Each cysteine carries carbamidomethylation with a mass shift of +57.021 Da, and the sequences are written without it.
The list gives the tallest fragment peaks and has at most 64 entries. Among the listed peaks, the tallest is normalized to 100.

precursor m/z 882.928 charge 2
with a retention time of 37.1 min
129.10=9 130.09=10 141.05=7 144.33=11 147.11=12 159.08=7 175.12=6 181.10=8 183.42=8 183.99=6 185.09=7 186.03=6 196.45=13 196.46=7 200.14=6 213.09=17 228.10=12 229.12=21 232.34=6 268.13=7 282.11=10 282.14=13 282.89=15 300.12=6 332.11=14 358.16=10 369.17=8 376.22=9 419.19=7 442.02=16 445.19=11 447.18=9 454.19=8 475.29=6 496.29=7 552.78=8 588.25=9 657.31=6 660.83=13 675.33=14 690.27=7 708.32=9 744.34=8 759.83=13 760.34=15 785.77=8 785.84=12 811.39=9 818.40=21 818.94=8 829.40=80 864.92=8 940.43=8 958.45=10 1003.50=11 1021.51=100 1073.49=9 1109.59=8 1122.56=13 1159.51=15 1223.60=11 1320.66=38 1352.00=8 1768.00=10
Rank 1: LDESPTTPSSTSSQLSK [high, 99%]
Modified residues: none | From protein: non-specific serine/threonine protein kinase (MAST2, A0A671W6W1) | Protein positions: 902-918 | Species: Sparus aurata
Explained peaks:
- y1-18, 129.10
- y1-17, 130.09
- y1, 147.11
- b2, 229.12
- DES internal, 332.11
- b3, 358.16
- b4, 445.19
- y4, 475.29
- y11-18^2+, 552.78
- y13^2+, 660.83
- b7, 744.34
- y10-18, 1003.50
- y10, 1021.51
- y11, 1122.56
- y12, 1223.60
- y13, 1320.66

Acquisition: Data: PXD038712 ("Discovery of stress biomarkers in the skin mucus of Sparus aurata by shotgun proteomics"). Sample: Sparus aurata. Conditions of this sample: material: skin mucus; treatment: repeated net-handling. Enzyme: trypsin. Spectra were acquired on Q Exactive.